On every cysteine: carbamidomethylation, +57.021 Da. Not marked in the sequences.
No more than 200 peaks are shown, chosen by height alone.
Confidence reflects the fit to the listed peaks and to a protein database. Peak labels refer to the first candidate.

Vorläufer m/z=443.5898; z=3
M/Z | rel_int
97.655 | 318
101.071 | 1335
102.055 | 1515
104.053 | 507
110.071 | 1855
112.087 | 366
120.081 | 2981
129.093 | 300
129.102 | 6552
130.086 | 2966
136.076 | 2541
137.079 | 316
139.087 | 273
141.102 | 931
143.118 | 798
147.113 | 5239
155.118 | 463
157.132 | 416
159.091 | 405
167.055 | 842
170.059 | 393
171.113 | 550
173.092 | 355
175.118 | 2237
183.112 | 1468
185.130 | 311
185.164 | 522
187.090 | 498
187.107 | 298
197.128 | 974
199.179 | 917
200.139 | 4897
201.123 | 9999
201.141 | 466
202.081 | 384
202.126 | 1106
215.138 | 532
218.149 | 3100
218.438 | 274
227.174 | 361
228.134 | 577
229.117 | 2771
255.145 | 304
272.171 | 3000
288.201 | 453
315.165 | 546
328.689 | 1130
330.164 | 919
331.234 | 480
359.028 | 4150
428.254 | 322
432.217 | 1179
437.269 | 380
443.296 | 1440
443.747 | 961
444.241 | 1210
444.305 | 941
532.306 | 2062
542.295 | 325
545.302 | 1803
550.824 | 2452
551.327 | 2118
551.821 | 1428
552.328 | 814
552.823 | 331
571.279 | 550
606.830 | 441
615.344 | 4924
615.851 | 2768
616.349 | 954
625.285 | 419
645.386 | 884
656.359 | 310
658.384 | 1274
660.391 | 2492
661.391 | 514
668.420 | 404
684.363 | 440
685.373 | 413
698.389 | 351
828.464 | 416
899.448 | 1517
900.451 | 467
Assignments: 147.113: y1, 218.149: y2, 331.234: y3, 532.306: y5, 645.386: y6, 550.824: y10^2, 615.344: y11^2, 229.117: b2, 571.279: b5, 684.363: b6, 129.102: y1-18, 130.086: y1-17, 200.139: y2-18, 428.254: y4-17, 606.830: y11-17^2, 201.123: a2, 315.165: internal-ISN, 102.055: immonium E, 112.087: immonium R-17, 201.141: y2-18 isotope, 202.126: a2 isotope, 551.327: y10^2 isotope, 615.851: y11^2 isotope, 616.349: y11^2 2nd isotope
Best hit: VEGREIISNLAK, 0.99
Elemental formula: C57H101N17O19
Calculated monoisotopic mass: 1327.7460 Da
Share of listed intensity explained: 52%
Cleavages seen: 8 of 11
From protein: Splicing factor 3B subunit 1 (SF3B1, O75533)
Position in protein: 591-602
Precursor neutral mass: 1327.748 Da
Stretches of unproven order: G3-E5, S8-N9

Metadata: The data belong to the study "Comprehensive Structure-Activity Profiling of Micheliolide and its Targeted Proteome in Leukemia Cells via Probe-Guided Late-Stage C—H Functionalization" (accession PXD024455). The sample material stems from Homo sapiens. Cleavage enzyme: trypsin. Setup: Q Exactive Plus, HCD.